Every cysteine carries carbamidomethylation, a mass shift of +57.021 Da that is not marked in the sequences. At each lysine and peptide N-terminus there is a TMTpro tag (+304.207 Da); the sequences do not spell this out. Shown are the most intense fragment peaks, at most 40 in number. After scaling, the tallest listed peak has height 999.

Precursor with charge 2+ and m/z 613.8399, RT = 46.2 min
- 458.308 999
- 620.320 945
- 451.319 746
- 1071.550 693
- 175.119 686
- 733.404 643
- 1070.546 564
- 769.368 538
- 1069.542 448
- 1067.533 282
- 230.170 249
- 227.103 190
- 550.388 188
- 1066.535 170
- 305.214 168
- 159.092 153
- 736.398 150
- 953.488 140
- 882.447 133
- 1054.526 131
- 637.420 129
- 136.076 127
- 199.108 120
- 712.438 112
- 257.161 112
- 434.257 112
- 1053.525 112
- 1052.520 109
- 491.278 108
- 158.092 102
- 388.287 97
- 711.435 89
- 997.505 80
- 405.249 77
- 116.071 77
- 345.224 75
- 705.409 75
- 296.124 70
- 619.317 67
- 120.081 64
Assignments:
- 175.119: y1 +R
- 345.224: y3 +AV
- 458.308: y4 +L
- 736.398: y6 +YD
- 491.278: b2 +GE
- 769.368: b4 +YD
- 882.447: b5 +L
- 953.488: b6 +A
- 158.092: y1-NH3
- 257.161: y2-NH3
- 136.076: imm(Y)
- 305.214: whole tag
Putative IDs:
* GEYDLAVR, 0.99
Modified residues: only the fixed ones; Theoretical neutral mass: 1225.6627 Da; Precursor mass error: +2.0 ppm; Share of listed intensity explained: 33%; Bond coverage: 5 of 7; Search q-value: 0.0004; Measured neutral mass: 1225.665 Da

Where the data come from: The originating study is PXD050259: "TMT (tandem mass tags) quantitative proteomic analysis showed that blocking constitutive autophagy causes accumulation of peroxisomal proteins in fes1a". Origin (species): Arabidopsis thaliana. Experimental condition: material: seedlings; medium: MS solid medium. The proteins underwent trypsin digestion. The fragmentation method was HCD, and the measurements were made on Q Exactive HF.